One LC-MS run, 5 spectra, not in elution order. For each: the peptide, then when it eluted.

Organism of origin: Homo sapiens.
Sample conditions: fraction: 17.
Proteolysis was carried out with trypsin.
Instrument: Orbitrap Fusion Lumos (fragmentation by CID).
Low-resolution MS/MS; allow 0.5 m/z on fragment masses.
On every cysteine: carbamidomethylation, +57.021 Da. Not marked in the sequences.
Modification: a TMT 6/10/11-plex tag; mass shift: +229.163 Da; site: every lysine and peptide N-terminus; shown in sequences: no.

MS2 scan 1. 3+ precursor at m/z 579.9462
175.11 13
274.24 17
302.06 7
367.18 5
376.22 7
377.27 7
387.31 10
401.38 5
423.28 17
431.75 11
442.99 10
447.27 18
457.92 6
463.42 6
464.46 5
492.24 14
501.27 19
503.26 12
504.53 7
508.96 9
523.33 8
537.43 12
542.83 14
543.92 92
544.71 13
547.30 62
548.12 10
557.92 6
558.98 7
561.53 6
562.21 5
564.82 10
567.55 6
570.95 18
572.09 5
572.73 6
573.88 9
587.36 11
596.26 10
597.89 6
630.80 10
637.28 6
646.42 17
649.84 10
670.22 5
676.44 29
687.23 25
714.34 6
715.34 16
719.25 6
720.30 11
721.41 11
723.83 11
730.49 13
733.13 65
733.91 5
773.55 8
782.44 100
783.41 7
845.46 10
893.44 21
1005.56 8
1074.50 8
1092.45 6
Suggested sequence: EGQWDCSVCLVR (99%)
Peak labels: 175.11 y1 | 274.24 y2 | 367.18 y6(2+) | 387.31 y3 | 447.27 y7(2+) | 503.26 b6(2+) | 547.30 y4 | 548.12 y4 iso1 | 587.36 b8-18(2+) | 596.26 b8(2+) | 597.89 y9(2+) | 646.42 y5 | 676.44 b9(2+) | 723.83 b10-18(2+) | 730.49 b4 | 733.13 b10(2+) | 773.55 b11-18(2+) | 782.44 b11(2+) | 845.46 b5 | 893.44 y7 | 1005.56 b6 | 1074.50 b7-18 | 1092.45 b7
Retention time: 75.1 min

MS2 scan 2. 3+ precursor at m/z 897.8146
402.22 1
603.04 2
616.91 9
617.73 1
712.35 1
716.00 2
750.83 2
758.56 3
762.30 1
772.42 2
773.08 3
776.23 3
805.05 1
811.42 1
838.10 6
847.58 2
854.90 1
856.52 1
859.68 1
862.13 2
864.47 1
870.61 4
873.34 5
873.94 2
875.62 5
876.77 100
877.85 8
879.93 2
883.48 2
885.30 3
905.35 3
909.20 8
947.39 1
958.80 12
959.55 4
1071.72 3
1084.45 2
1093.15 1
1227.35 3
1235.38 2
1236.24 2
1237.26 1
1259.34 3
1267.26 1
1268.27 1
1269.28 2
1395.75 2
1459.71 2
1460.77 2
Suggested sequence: GDCTVLKPTLMAAVPEIM[Oxidation]DR (99%)
Peak labels: 616.91 b7(2+) | 716.00 b9(2+) | 838.10 b11(2+) | 873.94 b12(2+) | 909.20 y14(2+) or b13(2+) | 958.80 b14(2+) | 1071.72 b16(2+) | 1259.34 b19(2+)
Retention time: 108.8 min

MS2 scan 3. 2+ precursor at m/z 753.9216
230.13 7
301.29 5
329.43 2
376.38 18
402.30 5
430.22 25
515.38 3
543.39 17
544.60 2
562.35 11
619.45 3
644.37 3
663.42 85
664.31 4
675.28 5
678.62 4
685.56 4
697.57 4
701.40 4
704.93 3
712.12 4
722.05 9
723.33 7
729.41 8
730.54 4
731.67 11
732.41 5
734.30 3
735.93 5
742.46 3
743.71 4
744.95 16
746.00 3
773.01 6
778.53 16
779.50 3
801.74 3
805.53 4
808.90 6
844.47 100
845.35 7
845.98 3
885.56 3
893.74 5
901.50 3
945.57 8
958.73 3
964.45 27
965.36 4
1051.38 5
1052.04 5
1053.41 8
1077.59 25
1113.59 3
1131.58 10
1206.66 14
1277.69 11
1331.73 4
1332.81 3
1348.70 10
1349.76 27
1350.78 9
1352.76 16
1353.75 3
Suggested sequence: AELWDTWK (99%)
Peak labels: 301.29 b1 | 376.38 y1 | 402.30 a2 | 430.22 b2 | 515.38 a3 | 543.39 b3 | 562.35 y2 | 663.42 y3 | 664.31 y3 iso1 | 701.40 a4 | 729.41 b4 | 730.54 b4 iso1 | 744.95 prec-18(2+) | 778.53 y4 | 779.50 y4 iso1 | 844.47 b5 | 845.35 b5 iso1 | 945.57 b6 | 964.45 y5 | 965.36 y5 iso1 | 1077.59 y6 | 1113.59 b7-18 | 1131.58 b7 | 1206.66 y7
Retention time: 103.3 min

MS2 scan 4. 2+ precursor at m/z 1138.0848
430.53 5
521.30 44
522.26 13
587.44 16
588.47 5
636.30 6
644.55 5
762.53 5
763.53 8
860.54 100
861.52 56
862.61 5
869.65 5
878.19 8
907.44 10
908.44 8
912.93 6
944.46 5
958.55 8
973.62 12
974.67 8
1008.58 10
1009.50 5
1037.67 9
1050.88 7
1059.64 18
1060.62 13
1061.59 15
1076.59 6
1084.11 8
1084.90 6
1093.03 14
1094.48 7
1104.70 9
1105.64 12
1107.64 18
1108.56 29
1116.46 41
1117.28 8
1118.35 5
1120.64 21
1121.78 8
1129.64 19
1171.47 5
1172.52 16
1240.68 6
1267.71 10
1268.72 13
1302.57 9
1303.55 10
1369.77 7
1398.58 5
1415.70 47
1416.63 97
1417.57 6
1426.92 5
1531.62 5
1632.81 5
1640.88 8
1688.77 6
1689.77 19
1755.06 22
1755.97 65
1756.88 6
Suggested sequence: KGTDIMYTGTLDCWR (99%)
Peak labels: 521.30 y3 | 522.26 y3 iso1 | 587.44 b1 | 588.47 b1 iso1 | 636.30 y4 | 644.55 b2 | 860.54 b4 | 861.52 b4 iso1 | 878.19 b12(2+) | 907.44 y7 | 973.62 b5 | 974.67 b5 iso1 | 1008.58 y8 | 1009.50 y8 iso1 | 1076.59 a6 | 1104.70 b6 | 1171.47 y9 | 1267.71 b7 | 1302.57 y10 | 1398.58 y11-17 | 1415.70 y11 | 1688.77 y14 | 1755.06 b12
Retention time: 89.5 min

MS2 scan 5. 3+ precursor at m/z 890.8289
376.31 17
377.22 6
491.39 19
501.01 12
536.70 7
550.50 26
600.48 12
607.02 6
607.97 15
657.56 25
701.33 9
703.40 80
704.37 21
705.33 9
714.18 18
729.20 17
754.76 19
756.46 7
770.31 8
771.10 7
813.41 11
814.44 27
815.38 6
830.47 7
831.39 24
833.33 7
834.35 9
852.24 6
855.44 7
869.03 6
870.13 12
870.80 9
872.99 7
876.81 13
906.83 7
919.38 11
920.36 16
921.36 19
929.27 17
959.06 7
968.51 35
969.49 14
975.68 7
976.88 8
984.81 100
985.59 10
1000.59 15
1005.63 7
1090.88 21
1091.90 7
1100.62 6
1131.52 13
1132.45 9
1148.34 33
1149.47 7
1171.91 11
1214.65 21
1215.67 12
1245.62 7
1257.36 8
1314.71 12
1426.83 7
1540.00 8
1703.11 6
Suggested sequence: VTGLTEGLVDVILYHQPDDK (99%)
Peak labels: 376.31 y1 | 377.22 y1 iso1 | 491.39 y2 | 501.01 b8(2+) | 550.50 b9(2+) | 600.48 b4 | 607.97 b10(2+) | 657.56 b11(2+) or y15(3+) | 701.33 b5 | 703.40 y4 | 704.37 y4 iso1 | 714.18 b12(2+) | 729.20 y10(2+) | 813.41 y5-18 | 814.44 y5-17 | 815.38 y5-17 iso1 | 830.47 b6 | 831.39 y5 | 852.24 b14(2+) | 921.36 y14(2+) | 968.51 y6 | 969.49 y6 iso1 | 975.68 b16-18(2+) | 984.81 b16(2+) | 1000.59 b8 | 1090.88 b18(2+) | 1131.52 y7 | 1132.45 y7 iso1 | 1148.34 b19(2+) | 1171.91 y19(2+) | 1214.65 b10 | 1215.67 b10 iso1 | 1426.83 b12 | 1540.00 b13 | 1703.11 b14
Retention time: 148.8 min